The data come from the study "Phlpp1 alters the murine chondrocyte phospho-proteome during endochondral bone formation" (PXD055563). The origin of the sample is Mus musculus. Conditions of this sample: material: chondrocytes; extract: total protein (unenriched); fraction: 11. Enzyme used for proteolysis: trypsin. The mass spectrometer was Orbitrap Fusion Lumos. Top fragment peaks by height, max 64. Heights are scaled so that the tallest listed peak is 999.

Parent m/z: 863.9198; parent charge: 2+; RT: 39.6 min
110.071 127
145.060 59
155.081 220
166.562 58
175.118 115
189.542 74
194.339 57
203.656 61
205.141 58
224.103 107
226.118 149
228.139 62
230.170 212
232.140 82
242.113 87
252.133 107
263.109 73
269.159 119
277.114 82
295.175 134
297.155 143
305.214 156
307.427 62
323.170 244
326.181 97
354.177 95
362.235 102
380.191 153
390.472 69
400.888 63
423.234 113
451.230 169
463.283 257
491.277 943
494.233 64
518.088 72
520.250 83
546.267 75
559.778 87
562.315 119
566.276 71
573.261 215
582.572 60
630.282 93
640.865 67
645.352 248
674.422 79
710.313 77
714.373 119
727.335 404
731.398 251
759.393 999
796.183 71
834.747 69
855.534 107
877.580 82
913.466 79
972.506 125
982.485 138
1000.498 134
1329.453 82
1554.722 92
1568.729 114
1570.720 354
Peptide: (+304.21)-GEPGNPGSPGPAGASGN
Posterior probability: 99%
Modifications: a TMTpro tag on the N-terminus | Monoisotopic mass: 1725.8243 Da | Precursor mass error: +0.4 ppm | Share of listed intensity explained: 61% | Cleavages seen: 9 of 16 | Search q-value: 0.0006 | Source protein: Collagen alpha-1(II) chain (Col2a1, P28481) | Organism: Mus musculus | Cleavage: one end was not made by the enzyme
Interpreted peaks: 145.060: int GS | 155.081: int PG | 224.103: int PGS-H2O | 226.118: int GPA | 242.113: int PGS | 252.133: int PGP | 277.114: y3 | 297.155: int PAGA | 305.214: whole tag | 323.170: int PGPA | 362.235: b1 | 380.191: int PGPAG | 451.230: int PGPAGA | 463.283: a2 | 491.277: b2 | 573.261: y7 | 630.282: y8 | 645.352: b4 | 710.313: y9-NH3 | 727.335: y9 | 731.398: a5 | 759.393: b5 | 913.466: b7 | 972.506: a8 | 982.485: b8-H2O | 1000.498: b8